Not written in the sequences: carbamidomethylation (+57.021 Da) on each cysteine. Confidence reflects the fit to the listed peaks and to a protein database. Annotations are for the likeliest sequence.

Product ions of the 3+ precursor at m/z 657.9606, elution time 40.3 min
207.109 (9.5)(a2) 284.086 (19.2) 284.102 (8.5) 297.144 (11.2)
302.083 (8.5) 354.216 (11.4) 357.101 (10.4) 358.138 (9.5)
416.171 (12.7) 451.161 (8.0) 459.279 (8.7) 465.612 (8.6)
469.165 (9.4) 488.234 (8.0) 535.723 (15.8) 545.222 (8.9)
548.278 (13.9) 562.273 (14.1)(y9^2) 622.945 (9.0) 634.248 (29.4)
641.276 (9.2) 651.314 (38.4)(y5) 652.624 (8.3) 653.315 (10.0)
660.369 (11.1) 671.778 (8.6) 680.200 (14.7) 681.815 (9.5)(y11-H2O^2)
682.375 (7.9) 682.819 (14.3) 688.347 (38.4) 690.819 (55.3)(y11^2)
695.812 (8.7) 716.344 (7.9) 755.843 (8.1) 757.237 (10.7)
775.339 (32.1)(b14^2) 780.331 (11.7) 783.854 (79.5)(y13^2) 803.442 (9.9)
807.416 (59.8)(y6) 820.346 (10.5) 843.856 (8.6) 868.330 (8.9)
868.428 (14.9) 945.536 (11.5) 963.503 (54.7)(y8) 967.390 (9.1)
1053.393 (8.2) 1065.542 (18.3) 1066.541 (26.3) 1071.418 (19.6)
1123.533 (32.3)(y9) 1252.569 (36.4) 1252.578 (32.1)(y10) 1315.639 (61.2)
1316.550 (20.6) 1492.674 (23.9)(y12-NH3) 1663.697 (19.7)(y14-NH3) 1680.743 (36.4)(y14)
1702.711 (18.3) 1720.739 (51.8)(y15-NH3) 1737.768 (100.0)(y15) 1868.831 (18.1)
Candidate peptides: {"SFGNGEQECGVRPMFEK": "secure"}
Formula: C83H126N24O28S2 | Monoisotopic mass: 1970.8615 Da | Share of listed intensity explained: 49% | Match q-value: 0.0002

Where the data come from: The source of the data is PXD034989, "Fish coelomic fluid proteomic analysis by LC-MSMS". enzyme=trypsin. MS instrument: timsTOF Pro.